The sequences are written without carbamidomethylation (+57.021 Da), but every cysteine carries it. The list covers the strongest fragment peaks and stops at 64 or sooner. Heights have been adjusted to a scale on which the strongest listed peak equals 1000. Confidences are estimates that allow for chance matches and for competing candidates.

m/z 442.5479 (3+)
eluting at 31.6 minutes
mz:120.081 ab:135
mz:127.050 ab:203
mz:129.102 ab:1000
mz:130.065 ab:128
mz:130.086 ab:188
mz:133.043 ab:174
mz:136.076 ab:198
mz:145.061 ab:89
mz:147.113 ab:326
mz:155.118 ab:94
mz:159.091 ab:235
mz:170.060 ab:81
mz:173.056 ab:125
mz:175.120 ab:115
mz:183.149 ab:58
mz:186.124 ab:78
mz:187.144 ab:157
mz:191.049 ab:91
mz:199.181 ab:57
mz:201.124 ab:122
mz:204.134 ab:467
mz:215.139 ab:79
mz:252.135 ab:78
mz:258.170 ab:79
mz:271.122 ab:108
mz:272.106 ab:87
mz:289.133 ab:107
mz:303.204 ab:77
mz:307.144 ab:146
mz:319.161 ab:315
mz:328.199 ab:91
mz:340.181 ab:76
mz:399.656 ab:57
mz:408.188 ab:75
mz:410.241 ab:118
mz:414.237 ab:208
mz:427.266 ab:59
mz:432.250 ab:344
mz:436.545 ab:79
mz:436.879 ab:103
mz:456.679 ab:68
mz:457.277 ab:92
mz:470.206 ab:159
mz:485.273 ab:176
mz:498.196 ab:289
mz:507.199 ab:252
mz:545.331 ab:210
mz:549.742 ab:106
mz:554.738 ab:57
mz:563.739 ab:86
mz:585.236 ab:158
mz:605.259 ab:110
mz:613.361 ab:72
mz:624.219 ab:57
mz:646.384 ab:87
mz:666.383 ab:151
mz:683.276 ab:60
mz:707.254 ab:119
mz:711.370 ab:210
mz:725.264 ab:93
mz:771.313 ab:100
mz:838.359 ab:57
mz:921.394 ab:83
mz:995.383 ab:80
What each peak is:
  147.113 y1
  307.144 y2
  470.206 y3
  585.236 y4
  771.313 y5
  427.266 b4
  129.102 y1-18
  130.086 y1-17
  289.133 y2-18
  410.241 b4-17
  436.545 parent-18^3
  133.043 imm. C(cam)
  136.076 imm. Y
  159.091 imm. W
  436.879 parent-18^3 M+1
Proposed peptides:
1) QGKLQWDYCK - 0.99
Mass error: -1.2 ppm
Share of listed intensity explained: 34%
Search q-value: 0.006
Observed mass: 1324.622 Da

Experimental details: Taxon: Dicentrarchus labrax. Proteolysis was carried out with trypsin. The instrument in this experiment was Orbitrap Exploris 480.